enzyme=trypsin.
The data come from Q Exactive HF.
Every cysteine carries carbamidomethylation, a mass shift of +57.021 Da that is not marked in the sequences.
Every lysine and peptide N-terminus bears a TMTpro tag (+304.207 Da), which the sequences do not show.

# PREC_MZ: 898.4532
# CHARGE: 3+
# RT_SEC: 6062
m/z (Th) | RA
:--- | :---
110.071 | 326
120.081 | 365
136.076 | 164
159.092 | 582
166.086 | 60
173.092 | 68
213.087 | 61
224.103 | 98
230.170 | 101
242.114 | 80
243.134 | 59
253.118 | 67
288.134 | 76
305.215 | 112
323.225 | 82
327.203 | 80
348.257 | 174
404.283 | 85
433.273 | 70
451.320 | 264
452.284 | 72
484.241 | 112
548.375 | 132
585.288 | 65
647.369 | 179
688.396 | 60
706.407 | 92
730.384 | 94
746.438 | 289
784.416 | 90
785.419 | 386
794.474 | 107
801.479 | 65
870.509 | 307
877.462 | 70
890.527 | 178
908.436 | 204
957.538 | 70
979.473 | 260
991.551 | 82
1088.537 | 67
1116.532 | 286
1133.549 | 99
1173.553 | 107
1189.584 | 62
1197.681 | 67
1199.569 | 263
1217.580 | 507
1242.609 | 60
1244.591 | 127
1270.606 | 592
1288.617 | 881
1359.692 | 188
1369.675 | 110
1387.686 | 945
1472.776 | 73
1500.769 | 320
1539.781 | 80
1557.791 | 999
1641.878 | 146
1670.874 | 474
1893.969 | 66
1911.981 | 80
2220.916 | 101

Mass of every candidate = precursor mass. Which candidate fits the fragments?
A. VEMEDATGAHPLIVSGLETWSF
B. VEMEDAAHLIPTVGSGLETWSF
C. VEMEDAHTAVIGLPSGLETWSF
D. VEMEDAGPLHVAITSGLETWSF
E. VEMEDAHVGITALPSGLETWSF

Best fit: C

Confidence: 99%
Labelled peaks:
  1557.791 b12
  1387.686 b10
  1288.617 b9
  1270.606 b9-H2O
  159.092 imm(W)
  1217.580 b8
  1670.874 b13
  120.081 imm(F)
  110.071 imm(H)
  1500.769 b11
  1116.532 b7
  1199.569 b8-H2O
  979.473 b6
  908.436 b5
  1359.692 a10
  484.241 internal-PSGLE
  305.215 cleaved tag
  1369.675 b10-H2O
  224.103 internal-PSG-H2O
  404.283 b1
  242.114 internal-PSG
  1911.981 b16
  1539.781 b12-H2O
  288.134 internal-TW
  1472.776 a11
  173.092 internal-TA
  253.118 y2
  1088.537 a7
  1893.969 b16-H2O
  585.288 internal-PSGLET
  1189.584 a8
  166.086 y1
  243.134 internal-LE